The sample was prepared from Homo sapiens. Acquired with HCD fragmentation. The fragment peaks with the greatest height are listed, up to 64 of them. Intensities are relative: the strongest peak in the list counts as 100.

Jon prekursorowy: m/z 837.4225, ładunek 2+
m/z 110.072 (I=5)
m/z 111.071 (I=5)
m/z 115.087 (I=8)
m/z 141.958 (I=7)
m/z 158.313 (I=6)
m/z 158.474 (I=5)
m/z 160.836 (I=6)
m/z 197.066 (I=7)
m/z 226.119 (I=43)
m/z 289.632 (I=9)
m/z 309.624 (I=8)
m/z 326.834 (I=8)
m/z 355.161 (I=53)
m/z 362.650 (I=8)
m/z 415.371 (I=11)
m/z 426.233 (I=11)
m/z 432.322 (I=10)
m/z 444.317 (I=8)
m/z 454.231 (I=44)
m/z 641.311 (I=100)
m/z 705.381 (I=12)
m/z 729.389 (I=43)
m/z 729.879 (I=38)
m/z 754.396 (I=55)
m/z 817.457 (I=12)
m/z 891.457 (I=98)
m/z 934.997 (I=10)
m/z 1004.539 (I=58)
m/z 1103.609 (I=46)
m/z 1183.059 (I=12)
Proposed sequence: SEPQEVLHIGSAHNR
Estimated probability: 90%
Formula: C70H112N24O24
Cleavages seen: 6 of 14
From protein: PDZ and LIM domain protein 1 (PDLIM1, O00151)
Location: 108-122
Organism: Homo sapiens
Residues whose order the peaks leave open: S1-E2, P3-E5, G10-R15
Labelled peaks:
m/z 110.072 (I=5) [immonium H]
m/z 111.071 (I=5) [n/a]
m/z 115.087 (I=8) [n/a]
m/z 141.958 (I=7) [n/a]
m/z 158.313 (I=6) [n/a]
m/z 158.474 (I=5) [n/a]
m/z 160.836 (I=6) [n/a]
m/z 197.066 (I=7) [n/a]
m/z 226.119 (I=43) [internal PQ]
m/z 289.632 (I=9) [n/a]
m/z 309.624 (I=8) [n/a]
m/z 326.834 (I=8) [n/a]
m/z 355.161 (I=53) [internal EPQ]
m/z 362.650 (I=8) [n/a]
m/z 415.371 (I=11) [n/a]
m/z 426.233 (I=11) [n/a]
m/z 432.322 (I=10) [n/a]
m/z 444.317 (I=8) [n/a]
m/z 454.231 (I=44) [internal PQEV]
m/z 641.311 (I=100) [y6]
m/z 705.381 (I=12) [n/a]
m/z 729.389 (I=43) [y13^2]
m/z 729.879 (I=38) [n/a]
m/z 754.396 (I=55) [y7]
m/z 817.457 (I=12) [n/a]
m/z 891.457 (I=98) [y8]
m/z 934.997 (I=10) [n/a]
m/z 1004.539 (I=58) [y9]
m/z 1103.609 (I=46) [y10]
m/z 1183.059 (I=12) [n/a]